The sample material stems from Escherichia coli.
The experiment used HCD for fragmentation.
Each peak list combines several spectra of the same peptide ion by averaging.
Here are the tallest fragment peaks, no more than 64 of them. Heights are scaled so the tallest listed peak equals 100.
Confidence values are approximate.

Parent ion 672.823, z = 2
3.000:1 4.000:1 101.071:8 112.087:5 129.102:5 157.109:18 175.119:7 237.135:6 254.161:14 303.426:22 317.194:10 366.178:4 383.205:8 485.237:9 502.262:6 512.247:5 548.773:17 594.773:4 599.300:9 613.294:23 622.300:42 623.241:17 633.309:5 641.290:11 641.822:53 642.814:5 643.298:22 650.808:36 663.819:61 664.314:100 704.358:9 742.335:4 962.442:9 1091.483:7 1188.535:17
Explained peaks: 502.26 -> y4 | 704.36 -> y6 +TT | 962.44 -> y8 +EE | 1091.48 -> y9 +E | 1188.54 -> y10 +P | 594.77 -> y10^2+ | 254.16 -> b2 +RP | 383.21 -> b3 +E | 512.25 -> b4 +E | 641.29 -> b5 +E | 742.34 -> b6 +T | 548.77 -> b9^2+ +TPR | 613.29 -> b10^2+ +E | 485.24 -> y4-NH3 | 237.14 -> b2-NH3 | 366.18 -> b3-NH3 | 663.82 -> precursor-H2O^2+ | 664.31 -> precursor-NH3^2+ | 112.09 -> Imm-R-NH3
Peptide call: RPEEETTPRET
Confidence in the match: 99%
Modifications: none | Formula: C54H89N17O23 | Calculated mass: 1343.6317 Da | Stretches of unproven order: P8-R9